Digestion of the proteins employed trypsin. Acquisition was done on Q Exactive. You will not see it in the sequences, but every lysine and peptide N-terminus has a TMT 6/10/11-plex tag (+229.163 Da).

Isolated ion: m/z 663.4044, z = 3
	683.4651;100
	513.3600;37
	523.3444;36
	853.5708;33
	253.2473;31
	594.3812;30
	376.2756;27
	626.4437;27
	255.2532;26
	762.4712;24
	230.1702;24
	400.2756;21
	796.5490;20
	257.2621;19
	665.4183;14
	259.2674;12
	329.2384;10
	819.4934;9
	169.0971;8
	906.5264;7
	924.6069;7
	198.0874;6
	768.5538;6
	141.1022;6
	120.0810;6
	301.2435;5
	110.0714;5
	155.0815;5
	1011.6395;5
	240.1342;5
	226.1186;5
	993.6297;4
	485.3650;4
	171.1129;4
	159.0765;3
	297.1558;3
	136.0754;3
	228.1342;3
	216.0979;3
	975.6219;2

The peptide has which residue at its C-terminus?
That is lysine (K).

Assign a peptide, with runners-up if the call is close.
VALLGLGASASGPAAFK - very strong, 99%

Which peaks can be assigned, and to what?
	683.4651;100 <b5>
	513.3600;37 <b3>
	523.3444;36 <y2>
	853.5708;33 <b7>
	253.2473;31 <?>
	594.3812;30 <y3>
	376.2756;27 <y1>
	626.4437;27 <b4>
	255.2532;26 <?>
	762.4712;24 <y5>
	230.1702;24 <intact tag>
	400.2756;21 <b2>
	796.5490;20 <b6>
	257.2621;19 <?>
	665.4183;14 <y4>
	259.2674;12 <?>
	329.2384;10 <b1>
	819.4934;9 <y6>
	169.0971;8 <internal-PA>
	906.5264;7 <y7>
	924.6069;7 <b8>
	198.0874;6 <internal-GAS-H2O>
	768.5538;6 <a6>
	141.1022;6 <internal-PA-CO>
	120.0810;6 <imm F>
	301.2435;5 <a1>
	110.0714;5 <?>
	155.0815;5 <internal-GP>
	1011.6395;5 <b9>
	240.1342;5 <internal-PAA>
	226.1186;5 <internal-GPA>
	993.6297;4 <b9-H2O>
	485.3650;4 <a3>
	171.1129;4 <internal-LG>
	159.0765;3 <internal-AS>
	297.1558;3 <internal-GPAA>
	136.0754;3 <?>
	228.1342;3 <internal-GLG>
	216.0979;3 <internal-GAS>
	975.6219;2 <?>